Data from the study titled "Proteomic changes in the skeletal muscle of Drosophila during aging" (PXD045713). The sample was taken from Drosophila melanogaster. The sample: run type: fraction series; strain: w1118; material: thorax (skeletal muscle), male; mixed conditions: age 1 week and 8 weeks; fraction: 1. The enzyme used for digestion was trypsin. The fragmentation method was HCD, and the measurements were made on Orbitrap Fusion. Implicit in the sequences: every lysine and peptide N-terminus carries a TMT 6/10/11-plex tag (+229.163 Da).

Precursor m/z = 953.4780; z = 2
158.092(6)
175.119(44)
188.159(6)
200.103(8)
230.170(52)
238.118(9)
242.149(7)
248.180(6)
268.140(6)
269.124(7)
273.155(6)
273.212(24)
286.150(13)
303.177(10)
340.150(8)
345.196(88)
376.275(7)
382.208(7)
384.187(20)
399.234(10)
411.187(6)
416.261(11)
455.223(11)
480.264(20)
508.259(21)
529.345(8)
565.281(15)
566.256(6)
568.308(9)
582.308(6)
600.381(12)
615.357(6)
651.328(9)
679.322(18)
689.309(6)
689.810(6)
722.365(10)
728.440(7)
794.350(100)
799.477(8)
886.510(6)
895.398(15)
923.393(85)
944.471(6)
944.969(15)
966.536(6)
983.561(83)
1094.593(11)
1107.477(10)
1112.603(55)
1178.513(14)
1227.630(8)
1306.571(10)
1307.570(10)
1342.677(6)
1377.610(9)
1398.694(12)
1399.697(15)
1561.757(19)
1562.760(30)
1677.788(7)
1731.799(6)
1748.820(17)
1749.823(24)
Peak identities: 175.12 y1, 303.18 y2, 416.26 y3, 529.35 y4, 600.38 y5, 728.44 y6, 799.48 y7, 886.51 y8, 983.56 y9, 1112.60 y10, 1227.63 y11, 1398.69 y13, 1561.76 y14, 345.20 b1, 508.26 b2, 565.28 b3, 679.32 b4, 794.35 b5, 923.39 b6, 1107.48 b8, 1178.51 b9, 1306.57 b10, 1377.61 b11, 158.09 y1-NH3, 286.15 y2-NH3, 399.23 y3-NH3, 966.54 y9-NH3, 1094.59 y10-H2O, 480.26 a2, 651.33 a4, 895.40 a6, 944.47 precursor-H2O++, 944.97 precursor-NH3++, 200.10 int AQ, 242.15 int LQ, 384.19 int PSAQ, 455.22 int PSAQA, 568.31 int PSAQAL, 230.17 whole tag, 1307.57 b10 isotope, 1399.70 y13 isotope, 1562.76 y14 isotope
Leading candidate: DYGNDEPSAQALLQR [99%]
Elemental formula: C78[13C]4H129N22[15N]O29
Calculated monoisotopic mass: 1904.9431 Da
Explained intensity: 83%
Bond coverage: 14 of 14
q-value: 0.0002
Organism: Drosophila melanogaster
Observed mass: 1904.941 Da
Residues whose order the peaks leave open: none